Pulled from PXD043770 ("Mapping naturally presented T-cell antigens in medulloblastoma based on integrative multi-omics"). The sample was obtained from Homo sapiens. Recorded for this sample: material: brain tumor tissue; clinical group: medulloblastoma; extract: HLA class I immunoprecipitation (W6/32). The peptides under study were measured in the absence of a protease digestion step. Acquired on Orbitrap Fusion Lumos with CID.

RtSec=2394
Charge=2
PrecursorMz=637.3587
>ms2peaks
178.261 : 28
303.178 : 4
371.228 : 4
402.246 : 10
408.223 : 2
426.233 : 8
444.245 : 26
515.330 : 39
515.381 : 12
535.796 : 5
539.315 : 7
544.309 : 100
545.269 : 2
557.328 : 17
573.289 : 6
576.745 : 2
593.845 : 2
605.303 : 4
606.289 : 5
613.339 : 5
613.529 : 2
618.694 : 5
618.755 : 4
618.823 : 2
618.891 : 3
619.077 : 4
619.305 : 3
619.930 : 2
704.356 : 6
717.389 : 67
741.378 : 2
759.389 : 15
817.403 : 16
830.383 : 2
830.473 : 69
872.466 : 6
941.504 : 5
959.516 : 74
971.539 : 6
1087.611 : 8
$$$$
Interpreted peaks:
m/z 303.18: y2
m/z 402.25: y3
m/z 515.33: y4
m/z 717.39: y6
m/z 830.47: y7
m/z 959.52: y8
m/z 1087.61: y9
m/z 544.31: y9^2
m/z 593.85: y10^2
m/z 444.25: b4
m/z 557.33: b5
m/z 759.39: b7
m/z 872.47: b8
m/z 971.54: b9
m/z 941.50: y8-18
m/z 535.80: y9-17^2
m/z 426.23: b4-18
m/z 539.32: b5-18
m/z 741.38: b7-18
m/z 371.23: int. KEI
Proposed peptide: SVKEISDIVQR
Estimated confidence: near certain
Modified residues: none | Chemical formula: C54H96N16O19 | Precursor error: -0.7 ppm | Intensity explained: 80% | Organism: Homo sapiens | Precursor neutral mass: 1272.703 Da | Order not shown by the fragments: S6-D7, Q10-R11